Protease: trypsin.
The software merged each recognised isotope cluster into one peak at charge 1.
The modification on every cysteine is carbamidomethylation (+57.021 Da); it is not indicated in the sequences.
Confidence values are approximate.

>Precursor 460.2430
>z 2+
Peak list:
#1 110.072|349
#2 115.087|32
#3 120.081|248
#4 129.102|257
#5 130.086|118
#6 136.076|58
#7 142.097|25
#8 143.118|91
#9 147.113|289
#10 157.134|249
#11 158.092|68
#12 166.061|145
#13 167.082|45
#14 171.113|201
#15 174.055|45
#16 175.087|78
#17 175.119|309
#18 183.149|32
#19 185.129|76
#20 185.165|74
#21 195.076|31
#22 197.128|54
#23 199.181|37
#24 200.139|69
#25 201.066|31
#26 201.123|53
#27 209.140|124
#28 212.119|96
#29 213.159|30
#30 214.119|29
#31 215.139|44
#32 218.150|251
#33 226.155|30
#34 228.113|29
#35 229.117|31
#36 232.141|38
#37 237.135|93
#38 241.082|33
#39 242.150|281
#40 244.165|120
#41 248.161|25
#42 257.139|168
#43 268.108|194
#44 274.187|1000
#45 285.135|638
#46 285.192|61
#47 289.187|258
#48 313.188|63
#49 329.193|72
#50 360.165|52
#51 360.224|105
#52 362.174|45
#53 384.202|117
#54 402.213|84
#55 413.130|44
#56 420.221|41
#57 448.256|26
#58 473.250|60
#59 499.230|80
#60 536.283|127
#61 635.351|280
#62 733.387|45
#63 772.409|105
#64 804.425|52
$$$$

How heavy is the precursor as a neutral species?
The value is 918.471 Da, the product of (m/z − 1.00728) and 2.

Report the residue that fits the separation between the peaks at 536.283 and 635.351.
A gap of 99.068 fits valine (V), residue mass 99.068.

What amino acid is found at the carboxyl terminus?
Arginine, R.

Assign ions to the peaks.
175.119 y1; 274.187 y2; 536.283 y4; 635.351 y5; 772.409 y6; 285.135 b2; 384.202 b3; 158.092 y1-NH3; 257.139 a2; 209.140 HV-CO internal; 237.135 HV internal; 362.174 VFD internal; 499.230 HVFD internal; 110.072 imm. H; 120.081 imm. F

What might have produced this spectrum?
FHVFDVR (fairly confident, 95%)

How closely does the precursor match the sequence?
Against the calculated m/z of 460.2429, the error is +0.3 ppm.

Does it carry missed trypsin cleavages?
Missed cleavages: none.